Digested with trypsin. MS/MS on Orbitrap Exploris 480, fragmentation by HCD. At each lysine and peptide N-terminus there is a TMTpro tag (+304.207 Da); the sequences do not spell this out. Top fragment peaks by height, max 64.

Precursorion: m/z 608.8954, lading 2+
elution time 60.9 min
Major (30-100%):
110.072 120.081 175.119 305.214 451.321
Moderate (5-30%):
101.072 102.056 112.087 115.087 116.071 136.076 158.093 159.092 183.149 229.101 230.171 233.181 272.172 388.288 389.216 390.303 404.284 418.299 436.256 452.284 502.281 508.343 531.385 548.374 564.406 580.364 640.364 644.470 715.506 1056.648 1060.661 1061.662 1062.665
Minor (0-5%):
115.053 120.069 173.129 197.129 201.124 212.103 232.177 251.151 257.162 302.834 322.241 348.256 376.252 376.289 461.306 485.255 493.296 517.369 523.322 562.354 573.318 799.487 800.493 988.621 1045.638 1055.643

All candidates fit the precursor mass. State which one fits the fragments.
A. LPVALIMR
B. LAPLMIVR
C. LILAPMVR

Option C: LILAPMVR. Matched b and y ions: 3 for A, 3 for B and 8 for C.

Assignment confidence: probable, 95%
Fragment annotation: immonium R-NH3 = 112.087, y1-NH3 = 158.093, y1 = 175.119, y2-NH3 = 257.162, whole tag = 305.214, a1 = 390.303, b1 = 418.299, y4-NH3 = 485.255, y4 = 502.281, b2 = 531.385, y5 = 573.318, b3 = 644.470, b4 = 715.506, y7 = 799.487